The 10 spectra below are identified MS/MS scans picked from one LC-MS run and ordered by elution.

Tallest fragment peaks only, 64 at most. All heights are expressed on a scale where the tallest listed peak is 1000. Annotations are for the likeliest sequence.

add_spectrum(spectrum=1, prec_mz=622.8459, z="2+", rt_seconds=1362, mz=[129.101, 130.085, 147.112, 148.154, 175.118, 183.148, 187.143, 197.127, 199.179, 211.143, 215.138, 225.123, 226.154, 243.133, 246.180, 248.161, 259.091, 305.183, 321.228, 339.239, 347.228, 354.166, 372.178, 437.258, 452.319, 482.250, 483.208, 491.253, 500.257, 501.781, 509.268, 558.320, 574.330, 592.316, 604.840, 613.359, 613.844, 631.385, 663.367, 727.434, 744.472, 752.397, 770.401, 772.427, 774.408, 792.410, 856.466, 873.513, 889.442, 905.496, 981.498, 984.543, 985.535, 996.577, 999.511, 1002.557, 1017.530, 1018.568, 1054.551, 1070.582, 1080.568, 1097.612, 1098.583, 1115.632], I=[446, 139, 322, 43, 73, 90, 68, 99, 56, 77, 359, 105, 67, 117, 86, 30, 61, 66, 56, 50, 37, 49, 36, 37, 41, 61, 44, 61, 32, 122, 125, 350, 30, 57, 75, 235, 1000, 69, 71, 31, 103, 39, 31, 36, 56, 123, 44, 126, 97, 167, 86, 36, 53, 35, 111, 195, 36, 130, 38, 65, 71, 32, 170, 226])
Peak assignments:
m/z 147.112: y1
m/z 246.180: y2
m/z 347.228: y3
m/z 631.385: y5
m/z 744.472: y6
m/z 873.513: y7
m/z 437.258: y7++
m/z 1002.557: y8
m/z 501.781: y8++
m/z 1115.632: y9
m/z 558.320: y9++
m/z 243.133: b2
m/z 372.178: b3
m/z 770.401: b6
m/z 999.511: b8
m/z 500.257: b8++
m/z 1098.583: b9
m/z 129.101: y1-H2O
m/z 130.085: y1-NH3
m/z 727.434: y6-NH3
m/z 984.543: y8-H2O
m/z 985.535: y8-NH3
m/z 1097.612: y9-H2O
m/z 225.123: b2-H2O
m/z 354.166: b3-H2O
m/z 483.208: b4-H2O
m/z 752.397: b6-H2O
m/z 981.498: b8-H2O
m/z 491.253: b8-H2O++
m/z 1080.568: b9-H2O
m/z 215.138: a2
m/z 1070.582: a9
m/z 613.844: p-H2O++
m/z 259.091: internal EE
Likeliest peptide: ELEELRQTVK (0.99)
Formula: C53H93N15O19 | Calculated mass: 1243.6772 Da | Explained intensity: 68% | Protein: Nuclear mitotic apparatus protein 1 (NUMA1, Q14980) | Measured neutral mass: 1243.677 Da

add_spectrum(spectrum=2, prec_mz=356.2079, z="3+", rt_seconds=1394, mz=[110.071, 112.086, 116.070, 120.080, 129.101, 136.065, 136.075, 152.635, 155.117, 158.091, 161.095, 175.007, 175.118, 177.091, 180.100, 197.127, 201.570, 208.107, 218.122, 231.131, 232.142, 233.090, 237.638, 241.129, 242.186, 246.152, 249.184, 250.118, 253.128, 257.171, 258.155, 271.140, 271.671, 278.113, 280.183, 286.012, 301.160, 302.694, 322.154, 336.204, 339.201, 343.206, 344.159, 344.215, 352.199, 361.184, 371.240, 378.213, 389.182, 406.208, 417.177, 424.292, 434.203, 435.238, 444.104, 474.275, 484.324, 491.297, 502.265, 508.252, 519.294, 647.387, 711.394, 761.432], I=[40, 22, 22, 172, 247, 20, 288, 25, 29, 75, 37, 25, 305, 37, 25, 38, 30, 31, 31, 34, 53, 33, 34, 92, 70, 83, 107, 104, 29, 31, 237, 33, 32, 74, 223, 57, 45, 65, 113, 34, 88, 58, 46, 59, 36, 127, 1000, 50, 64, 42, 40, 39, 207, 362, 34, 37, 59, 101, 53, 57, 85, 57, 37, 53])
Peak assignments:
m/z 175.118: y1
m/z 322.154: y2
m/z 435.238: y3
m/z 218.122: y3++
m/z 711.394: y5
m/z 242.186: b2
m/z 519.294: b4
m/z 158.091: y1-NH3
m/z 258.155: y2-CH4SO
m/z 371.240: y3-CH4SO
m/z 484.324: y4-CH4SO
m/z 647.387: y5-CH4SO
m/z 761.432: y6-CH4SO
m/z 339.201: b3-NH3
m/z 502.265: b4-NH3
m/z 491.297: a4
m/z 406.208: internal KNY
m/z 112.086: Imm-R-NH3
m/z 136.075: Imm-Y
Likeliest peptide: IKNYILM(ox)R (0.98)
Formula: C48H83N13O12S | Calculated mass: 1065.6005 Da | Explained intensity: 52% | Protein: Matrin-3 (MATR3, P43243) | Measured neutral mass: 1065.602 Da

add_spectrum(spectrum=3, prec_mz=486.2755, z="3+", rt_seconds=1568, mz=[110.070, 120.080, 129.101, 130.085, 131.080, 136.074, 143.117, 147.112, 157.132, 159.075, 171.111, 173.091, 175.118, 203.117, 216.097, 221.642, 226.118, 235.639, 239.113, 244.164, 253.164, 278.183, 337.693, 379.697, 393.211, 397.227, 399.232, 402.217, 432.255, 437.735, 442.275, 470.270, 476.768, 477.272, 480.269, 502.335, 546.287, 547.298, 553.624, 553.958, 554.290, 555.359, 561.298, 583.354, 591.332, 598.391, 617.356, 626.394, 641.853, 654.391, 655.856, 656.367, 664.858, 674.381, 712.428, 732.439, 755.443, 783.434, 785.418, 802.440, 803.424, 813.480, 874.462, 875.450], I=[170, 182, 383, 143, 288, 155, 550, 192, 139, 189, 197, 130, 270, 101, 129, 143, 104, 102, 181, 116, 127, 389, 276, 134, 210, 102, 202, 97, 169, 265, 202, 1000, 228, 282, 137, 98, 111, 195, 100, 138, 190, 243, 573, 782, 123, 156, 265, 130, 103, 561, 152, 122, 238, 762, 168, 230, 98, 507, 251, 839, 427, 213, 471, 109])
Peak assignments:
m/z 147.112: y1
m/z 432.255: y3
m/z 561.298: y4
m/z 674.381: y5
m/z 337.693: y5++
m/z 803.424: y6
m/z 402.217: y6++
m/z 874.462: y7
m/z 437.735: y7++
m/z 399.232: b3
m/z 470.270: b4
m/z 235.639: b4++
m/z 583.354: b5
m/z 654.391: b6
m/z 783.434: b7
m/z 591.332: b10++
m/z 655.856: b11++
m/z 129.101: y1-H2O
m/z 130.085: y1-NH3
m/z 656.367: y5-H2O
m/z 785.418: y6-H2O
m/z 393.211: y6-H2O++
m/z 253.164: b2-NH3
m/z 442.275: a4
m/z 555.359: a5
m/z 626.394: a6
m/z 755.443: a7
m/z 480.269: p-H2O+++
Likeliest peptide: LREAIAELEREK (0.99)
Formula: C62H109N19O21 | Calculated mass: 1455.8045 Da | Explained intensity: 54% | Protein: Plectin (PLEC, Q15149) | Measured neutral mass: 1455.805 Da

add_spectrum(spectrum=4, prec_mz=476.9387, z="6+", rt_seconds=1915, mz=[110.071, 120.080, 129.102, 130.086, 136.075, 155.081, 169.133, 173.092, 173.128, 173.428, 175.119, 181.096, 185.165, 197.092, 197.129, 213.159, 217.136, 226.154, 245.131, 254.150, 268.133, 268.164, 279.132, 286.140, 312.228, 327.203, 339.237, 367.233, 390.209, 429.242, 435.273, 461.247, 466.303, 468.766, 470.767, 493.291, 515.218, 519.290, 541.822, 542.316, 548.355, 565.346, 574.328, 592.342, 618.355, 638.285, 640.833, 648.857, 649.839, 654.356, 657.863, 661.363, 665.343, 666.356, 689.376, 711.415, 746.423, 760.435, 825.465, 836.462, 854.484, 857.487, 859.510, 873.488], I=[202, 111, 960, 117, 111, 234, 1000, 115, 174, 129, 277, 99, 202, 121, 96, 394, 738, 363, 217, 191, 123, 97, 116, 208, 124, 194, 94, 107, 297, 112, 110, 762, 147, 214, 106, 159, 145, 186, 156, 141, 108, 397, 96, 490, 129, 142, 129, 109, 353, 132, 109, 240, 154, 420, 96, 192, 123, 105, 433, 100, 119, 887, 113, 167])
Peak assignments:
m/z 175.119: y1
m/z 519.290: y4
m/z 618.355: y5
m/z 746.423: y6
m/z 649.839: y11++
m/z 854.484: y15++
m/z 213.159: b2
m/z 312.228: b3
m/z 466.303: b5
m/z 640.833: y11-H2O++
m/z 185.165: a2
m/z 110.071: Imm-H
Likeliest peptide: VLVPGIPGHHAAIKPAPPQTEQVESKR (0.90)
Formula: C128H210N38O36 | Calculated mass: 2855.5770 Da | Explained intensity: 16% | Protein: WD repeat-containing protein 43 (WDR43, Q15061) | Measured neutral mass: 2855.589 Da
Probably co-isolated: LMTPKPVSIATNR (3+, m/z 476.61): b2 245.131, y3 390.209, y4 461.247, y5 574.328, y6 661.363, y7 760.435, y8 857.487

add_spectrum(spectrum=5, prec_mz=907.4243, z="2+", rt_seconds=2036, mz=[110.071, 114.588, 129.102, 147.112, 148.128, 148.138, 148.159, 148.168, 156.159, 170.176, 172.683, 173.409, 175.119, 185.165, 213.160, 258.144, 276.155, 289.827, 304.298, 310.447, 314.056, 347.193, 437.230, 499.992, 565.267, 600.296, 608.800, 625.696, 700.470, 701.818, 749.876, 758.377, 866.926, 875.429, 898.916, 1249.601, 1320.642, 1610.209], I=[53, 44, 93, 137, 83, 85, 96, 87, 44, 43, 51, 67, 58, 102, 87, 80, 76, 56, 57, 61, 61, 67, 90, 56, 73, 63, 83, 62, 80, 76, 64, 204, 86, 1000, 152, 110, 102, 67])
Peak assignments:
m/z 147.112: y1
m/z 276.155: y2
m/z 347.193: y3
m/z 565.267: y5
m/z 213.160: b2
m/z 1249.601: b10
m/z 1320.642: b11
m/z 129.102: y1-H2O
m/z 258.144: y2-H2O
m/z 185.165: a2
m/z 875.429: p-CH4SO++
m/z 898.916: p-NH3++
Likeliest peptide: VLAEMREQYEAM(ox)AEK (0.90)
Formula: C76H124N20O27S2 | Calculated mass: 1812.8386 Da | Explained intensity: 53% | Protein: Keratin, type I cytoskeletal 15 (KRT15, P19012) | Measured neutral mass: 1812.834 Da

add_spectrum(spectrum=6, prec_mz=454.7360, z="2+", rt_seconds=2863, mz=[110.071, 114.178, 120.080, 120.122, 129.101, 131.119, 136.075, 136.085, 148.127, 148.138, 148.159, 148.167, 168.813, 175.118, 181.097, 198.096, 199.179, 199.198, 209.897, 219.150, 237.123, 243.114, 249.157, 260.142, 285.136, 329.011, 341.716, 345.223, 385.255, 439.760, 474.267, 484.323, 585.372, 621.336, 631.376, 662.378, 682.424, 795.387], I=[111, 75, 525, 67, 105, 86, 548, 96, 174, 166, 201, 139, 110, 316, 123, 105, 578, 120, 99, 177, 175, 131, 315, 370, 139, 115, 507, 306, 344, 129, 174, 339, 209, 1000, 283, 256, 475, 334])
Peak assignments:
m/z 175.118: y1
m/z 345.223: y3
m/z 474.267: y4
m/z 621.336: y5
m/z 795.387: y6
m/z 260.142: a2
m/z 120.080: Imm-F
Likeliest peptide: LC[+71.0371]FEGLR (0.90)
Protein: Plectin (PLEC, Q15149) | Measured neutral mass: 907.457 Da

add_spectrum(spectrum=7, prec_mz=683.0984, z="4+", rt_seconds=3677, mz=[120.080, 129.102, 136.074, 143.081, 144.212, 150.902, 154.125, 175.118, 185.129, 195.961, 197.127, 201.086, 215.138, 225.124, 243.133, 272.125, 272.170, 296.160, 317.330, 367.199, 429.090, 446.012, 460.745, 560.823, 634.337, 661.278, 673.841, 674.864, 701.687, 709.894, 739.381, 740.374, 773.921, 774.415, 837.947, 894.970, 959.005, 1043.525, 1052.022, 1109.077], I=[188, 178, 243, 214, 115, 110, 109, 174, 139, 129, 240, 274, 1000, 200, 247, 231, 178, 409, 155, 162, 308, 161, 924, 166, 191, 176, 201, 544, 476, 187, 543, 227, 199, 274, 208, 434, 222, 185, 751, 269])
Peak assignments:
m/z 175.118: y1
m/z 460.745: y8++
m/z 773.921: y13++
m/z 837.947: y14++
m/z 894.970: y15++
m/z 959.005: y16++
m/z 1052.022: y18++
m/z 701.687: y18+++
m/z 739.381: y19+++
m/z 243.133: b2
m/z 1043.525: y18-NH3++
m/z 225.124: b2-H2O
m/z 296.160: b3-H2O
m/z 367.199: b4-H2O
m/z 215.138: a2
m/z 143.081: internal AA
m/z 185.129: internal IA
m/z 201.086: internal AE
m/z 272.125: internal AAE
m/z 120.080: Imm-F
Likeliest peptide: EIAAELGEQNQELIRDPFGHHVAR (0.90)
Formula: C118H185N37O38 | Calculated mass: 2728.3681 Da | Explained intensity: 63% | Protein: Nucleolar protein 9 (NOP9, Q86U38) | Measured neutral mass: 2728.364 Da

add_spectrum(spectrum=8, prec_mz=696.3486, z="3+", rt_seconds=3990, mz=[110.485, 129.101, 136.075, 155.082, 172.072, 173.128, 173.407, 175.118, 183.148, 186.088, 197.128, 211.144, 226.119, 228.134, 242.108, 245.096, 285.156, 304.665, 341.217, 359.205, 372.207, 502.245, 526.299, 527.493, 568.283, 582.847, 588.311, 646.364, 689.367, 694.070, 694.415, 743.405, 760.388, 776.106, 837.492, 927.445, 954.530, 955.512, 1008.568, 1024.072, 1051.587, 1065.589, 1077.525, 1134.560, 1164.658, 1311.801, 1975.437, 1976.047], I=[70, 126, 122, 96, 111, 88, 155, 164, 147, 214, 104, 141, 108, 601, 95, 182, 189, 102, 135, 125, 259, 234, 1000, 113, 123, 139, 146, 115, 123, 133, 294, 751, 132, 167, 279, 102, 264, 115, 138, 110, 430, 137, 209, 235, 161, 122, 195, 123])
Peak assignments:
m/z 175.118: y1
m/z 359.205: y3
m/z 588.311: y5
m/z 689.367: y6
m/z 760.388: y7
m/z 1077.525: y10
m/z 1134.560: y11
m/z 172.072: b2
m/z 285.156: b3
m/z 136.075: Imm-Y
Likeliest peptide: GNLASGGPLWGPGYATTQPSR (0.90)
Formula: C92H139N27O29 | Calculated mass: 2086.0232 Da | Explained intensity: 17% | Protein: Transcription factor SOX-15 (SOX15, O60248) | Measured neutral mass: 2086.024 Da

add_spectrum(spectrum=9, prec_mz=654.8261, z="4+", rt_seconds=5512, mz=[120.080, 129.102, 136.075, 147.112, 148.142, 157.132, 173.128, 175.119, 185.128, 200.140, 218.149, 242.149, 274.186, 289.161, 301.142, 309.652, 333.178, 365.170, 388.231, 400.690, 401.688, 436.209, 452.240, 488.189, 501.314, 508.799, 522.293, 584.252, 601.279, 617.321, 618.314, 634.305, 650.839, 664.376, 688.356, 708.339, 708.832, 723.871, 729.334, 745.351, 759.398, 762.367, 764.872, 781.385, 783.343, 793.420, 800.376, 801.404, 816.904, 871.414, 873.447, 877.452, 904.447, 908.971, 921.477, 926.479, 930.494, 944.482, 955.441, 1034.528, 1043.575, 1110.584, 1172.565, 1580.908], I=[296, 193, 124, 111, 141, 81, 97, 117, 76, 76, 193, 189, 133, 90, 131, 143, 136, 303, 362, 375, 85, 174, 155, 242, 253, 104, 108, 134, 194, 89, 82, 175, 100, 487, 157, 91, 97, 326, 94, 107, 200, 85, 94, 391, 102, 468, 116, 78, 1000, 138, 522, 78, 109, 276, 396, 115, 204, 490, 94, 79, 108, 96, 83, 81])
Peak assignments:
m/z 147.112: y1
m/z 218.149: y2
m/z 333.178: y3
m/z 688.356: y12++
m/z 723.871: y13++
m/z 781.385: y14++
m/z 816.904: y15++
m/z 873.447: y16++
m/z 908.971: y17++
m/z 944.482: y18++
m/z 488.189: b4
m/z 601.279: b5
m/z 729.334: b6
m/z 800.376: b7
m/z 871.414: b8
m/z 129.102: y1-H2O
m/z 200.140: y2-H2O
m/z 759.398: y7-NH3
m/z 584.252: b5-NH3
m/z 783.343: b7-NH3
m/z 157.132: internal AI-CO
m/z 185.128: internal AI
m/z 242.149: internal LQ
Likeliest peptide: QC[+71.0371]ANLQAAIADAEQRGEMALKDAK (0.90)
Measured neutral mass: 2615.275 Da

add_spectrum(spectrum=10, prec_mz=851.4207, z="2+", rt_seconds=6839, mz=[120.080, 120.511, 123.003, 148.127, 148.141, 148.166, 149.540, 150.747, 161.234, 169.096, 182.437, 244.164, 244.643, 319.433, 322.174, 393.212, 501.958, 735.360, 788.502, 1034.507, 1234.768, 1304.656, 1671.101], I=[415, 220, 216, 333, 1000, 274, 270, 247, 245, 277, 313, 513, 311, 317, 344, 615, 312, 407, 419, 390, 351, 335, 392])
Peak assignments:
m/z 244.164: y2
m/z 735.360: y6
m/z 1034.507: y9
m/z 322.174: b3
m/z 393.212: b4
m/z 120.080: Imm-F
Likeliest peptide: (pyro)-QLPAFQEGIMSWSPK (0.90)
Formula: C79H116N18O22S | Calculated mass: 1700.8232 Da | Explained intensity: 32% | Protein: Bromodomain adjacent to zinc finger domain protein 2A (BAZ2A, Q9UIF9) | Measured neutral mass: 1700.827 Da

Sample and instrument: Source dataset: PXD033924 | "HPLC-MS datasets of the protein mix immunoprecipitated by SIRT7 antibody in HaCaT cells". Material from Homo sapiens was analysed. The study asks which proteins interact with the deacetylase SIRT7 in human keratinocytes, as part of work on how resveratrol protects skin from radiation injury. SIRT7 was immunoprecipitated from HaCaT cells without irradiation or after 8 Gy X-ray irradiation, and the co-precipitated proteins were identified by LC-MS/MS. The sample: strain: HaCaT; material: keratinocyte cell lysate; medium: DMEM with 10% fetal bovine serum. Protease for the digest: trypsin. Measured on Orbitrap Fusion (HCD).